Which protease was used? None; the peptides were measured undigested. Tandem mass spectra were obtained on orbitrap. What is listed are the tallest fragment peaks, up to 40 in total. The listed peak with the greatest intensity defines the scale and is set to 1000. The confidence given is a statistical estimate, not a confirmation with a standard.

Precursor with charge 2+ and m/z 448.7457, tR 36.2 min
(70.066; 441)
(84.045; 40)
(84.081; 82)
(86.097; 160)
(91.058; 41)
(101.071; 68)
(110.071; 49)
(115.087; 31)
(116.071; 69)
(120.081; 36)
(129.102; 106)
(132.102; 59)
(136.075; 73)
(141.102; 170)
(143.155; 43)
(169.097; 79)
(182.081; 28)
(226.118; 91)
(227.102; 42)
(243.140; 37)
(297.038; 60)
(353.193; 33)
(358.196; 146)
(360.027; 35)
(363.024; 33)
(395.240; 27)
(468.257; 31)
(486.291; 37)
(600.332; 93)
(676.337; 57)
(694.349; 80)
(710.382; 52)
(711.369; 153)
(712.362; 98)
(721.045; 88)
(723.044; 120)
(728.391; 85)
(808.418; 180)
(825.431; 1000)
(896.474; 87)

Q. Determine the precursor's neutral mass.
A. Computed: 895.477 Da. Method: (m/z − 1.00728) × 2.

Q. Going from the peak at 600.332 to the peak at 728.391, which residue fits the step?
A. Measured gap 128.059 versus residue mass 128.059: a match to glutamine (Q).

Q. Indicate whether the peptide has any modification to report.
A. No, none to report.

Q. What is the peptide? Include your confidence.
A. APQNKPEL (99%)

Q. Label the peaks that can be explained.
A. 70.066 -> immonium P | 808.418 -> y7-NH3+ | 141.102 -> a2+ | 86.097 -> immonium L/I | 711.369 -> y6-NH3+ | 358.196 -> y3+ | 600.332 -> y5+ | 226.118 -> int. PQ | 728.391 -> y6+ | 84.081 -> immonium K-NH3 | 694.349 -> int. PQNKPE | 169.097 -> b2+ | 101.071 -> immonium Q | 132.102 -> y1+ | 710.382 -> y6-H2O+ | 227.102 -> int. PE | 84.045 -> immonium E-H2O | 486.291 -> y4+ | 468.257 -> int. PQNK

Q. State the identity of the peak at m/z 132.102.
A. m/z 132.102: y1+, the last residue (L), charge 1+.

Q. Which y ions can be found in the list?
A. y1, y3, y4, y5 and y6.

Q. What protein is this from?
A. Protein FAM107B (FAM107B, Q9H098), residues 46 to 53.